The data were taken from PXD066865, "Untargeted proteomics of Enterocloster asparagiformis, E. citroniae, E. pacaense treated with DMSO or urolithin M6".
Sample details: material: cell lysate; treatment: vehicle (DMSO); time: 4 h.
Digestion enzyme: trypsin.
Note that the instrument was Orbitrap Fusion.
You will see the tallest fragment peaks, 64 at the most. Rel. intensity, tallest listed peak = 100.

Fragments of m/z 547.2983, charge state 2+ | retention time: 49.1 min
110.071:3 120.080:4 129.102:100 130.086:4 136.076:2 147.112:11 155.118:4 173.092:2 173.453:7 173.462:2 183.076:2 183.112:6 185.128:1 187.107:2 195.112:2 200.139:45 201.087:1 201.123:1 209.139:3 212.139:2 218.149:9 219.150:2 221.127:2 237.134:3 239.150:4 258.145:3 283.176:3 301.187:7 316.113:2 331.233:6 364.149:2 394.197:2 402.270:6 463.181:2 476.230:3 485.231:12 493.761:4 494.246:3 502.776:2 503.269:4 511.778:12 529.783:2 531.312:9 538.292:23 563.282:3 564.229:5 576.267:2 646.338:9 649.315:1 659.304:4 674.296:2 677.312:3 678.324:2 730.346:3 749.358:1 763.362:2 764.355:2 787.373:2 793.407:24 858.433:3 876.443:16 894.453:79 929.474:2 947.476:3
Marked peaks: y1 +K = 147.112, y2 +A = 218.149, y3 +L = 331.233, y4 +A = 402.270, y5 +E = 531.312, y6 +D = 646.338, y7 +F = 793.407, y8 +T = 894.453, y9^2 +K = 511.778, b2 +AK = 200.139, b3 +T = 301.187, b5 +FD = 563.282, b7 +EA = 763.362, b8 +L = 876.443, b9 +A = 947.476, y1-H2O = 129.102, y1-NH3 = 130.086, y2-NH3 = 201.123, y9-H2O^2 = 502.776, y9-NH3^2 = 503.269, b2-NH3 = 183.112, b3-H2O = 283.176, b8-H2O = 858.433, b9-H2O = 929.474, p-H2O^2 = 538.292, internal EA-CO = 173.092, internal EA-H2O = 183.076, internal AL = 185.128, internal EA = 201.087, internal DEA = 316.113, internal TFD = 364.149, internal FDEA = 463.181, imm(F) = 120.080
Match: AKTFDEALAK (near certain)
Modifications: none
Elemental formula: C49H80N12O16
Monoisotopic mass: 1092.5815 Da
Precursor error: +0.5 ppm
Matched intensity: 81%
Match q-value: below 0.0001
Residues the ladder does not order: none